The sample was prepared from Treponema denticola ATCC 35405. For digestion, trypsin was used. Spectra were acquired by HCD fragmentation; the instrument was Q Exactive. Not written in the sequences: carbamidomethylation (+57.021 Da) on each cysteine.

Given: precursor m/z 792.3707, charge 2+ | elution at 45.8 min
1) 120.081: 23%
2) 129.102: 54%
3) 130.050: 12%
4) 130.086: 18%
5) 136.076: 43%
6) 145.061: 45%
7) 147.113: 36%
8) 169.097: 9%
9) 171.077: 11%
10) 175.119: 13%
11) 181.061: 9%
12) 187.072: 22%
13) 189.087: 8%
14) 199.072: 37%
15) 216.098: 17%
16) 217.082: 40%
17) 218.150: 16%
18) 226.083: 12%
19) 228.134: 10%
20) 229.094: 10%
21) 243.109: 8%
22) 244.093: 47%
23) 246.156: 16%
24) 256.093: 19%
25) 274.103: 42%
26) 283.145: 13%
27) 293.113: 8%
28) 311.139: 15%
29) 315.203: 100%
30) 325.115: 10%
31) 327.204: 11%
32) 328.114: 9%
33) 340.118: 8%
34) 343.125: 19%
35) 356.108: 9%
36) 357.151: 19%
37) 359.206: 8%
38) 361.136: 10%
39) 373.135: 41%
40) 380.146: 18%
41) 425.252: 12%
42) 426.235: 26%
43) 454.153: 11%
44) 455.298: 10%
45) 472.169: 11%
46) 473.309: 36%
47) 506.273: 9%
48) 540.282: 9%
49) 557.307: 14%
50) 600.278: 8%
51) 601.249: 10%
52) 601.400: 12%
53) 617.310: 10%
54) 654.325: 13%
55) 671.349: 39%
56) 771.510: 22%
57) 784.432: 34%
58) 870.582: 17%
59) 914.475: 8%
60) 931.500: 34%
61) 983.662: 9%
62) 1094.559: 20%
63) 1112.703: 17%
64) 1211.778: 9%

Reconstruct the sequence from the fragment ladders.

With m/z 792.3707 and charge 2+, the precursor has a neutral mass of 1582.727 Da.

y series (read from the C-terminus; start 19.018, water plus a proton):
y1 147.113: +128.095 = K
y2 218.150: +71.037 = A
y3 315.203: +97.053 = P
y5 557.307: +242.104 = a gap that fits N + Q (order open)
y6 671.349: +114.042 = N
y7 784.432: +113.083 = L/I
y8 931.500: +147.068 = F
y9 1094.559: +163.059 = Y
MH+ - last y ion: 489.18 = a gap of unknown composition

The b ions, taken from the N-terminus, build up from a proton (1.007):
b2 145.061: +144.054 = a gap that fits G + S (order open)
b3 274.103: +129.042 = E
b4 361.136: +87.033 = S

From b 361.136, y 1094.559 and the neutral mass: 129.05 = E

The steps fix [gap 144.054]ESEYFLN[gap 242.104]PAK, where a mass stands for residues that they leave open. L is written for L/I.

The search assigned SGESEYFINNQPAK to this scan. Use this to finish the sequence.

144.054: SG, 144.053 by calculation
242.104: NQ, 242.102 by calculation
Whole peptide: calculated 1582.726 Da, measured 1582.727.

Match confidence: firm
Fragment assignments: 120.08 imm F; 129.10 y1-H2O+; 130.09 y1-NH3+; 136.08 imm Y; 145.06 b2+; 147.11 y1+; 169.10 int PA; 187.07 int GE; 189.09 int ES-CO; 199.07 int ES-H2O; 217.08 int ES; 218.15 y2+; 228.13 int IN; 229.09 int NN; 243.11 int NQ; 256.09 b3-H2O+; 274.10 b3+; 283.15 int YF-CO; 293.11 int EY; 311.14 int YF; 315.20 y3+; 343.13 b4-H2O+; 357.15 int NNQ; 361.14 b4+; 380.15 int SEY; 425.25 y4-H2O+; 426.24 y4-NH3+; 472.17 b5-H2O+; 540.28 y5-NH3+; 557.31 y5+; 654.33 y6-NH3+; 671.35 y6+; 784.43 y7+; 914.48 y8-NH3+; 931.50 y8+; 1094.56 y9+